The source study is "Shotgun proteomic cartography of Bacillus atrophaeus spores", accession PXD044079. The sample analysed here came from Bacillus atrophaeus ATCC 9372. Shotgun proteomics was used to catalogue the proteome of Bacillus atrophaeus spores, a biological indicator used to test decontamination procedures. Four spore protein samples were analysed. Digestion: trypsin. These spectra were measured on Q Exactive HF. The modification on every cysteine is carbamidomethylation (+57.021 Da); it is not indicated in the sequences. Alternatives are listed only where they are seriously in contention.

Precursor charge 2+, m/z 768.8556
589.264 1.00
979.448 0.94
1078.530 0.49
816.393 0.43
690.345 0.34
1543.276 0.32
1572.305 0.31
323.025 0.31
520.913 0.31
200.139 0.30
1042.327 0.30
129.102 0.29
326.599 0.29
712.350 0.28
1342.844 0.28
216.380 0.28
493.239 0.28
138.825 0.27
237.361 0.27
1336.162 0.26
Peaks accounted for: y6 = 589.264, y8 = 816.393, y9 = 979.448, y10 = 1078.530
Top hit: GTNGEVYNIGGGNER
Probability correct: 90%
Chemical formula: C62H97N21O25
Precursor error: +0.1 ppm
Share of listed intensity explained: 38%
Source protein: dTDP-glucose 4,6-dehydratase (BATR1942_16830, A0ABM5M271)
Residues: 234-248
Organism: Bacillus atrophaeus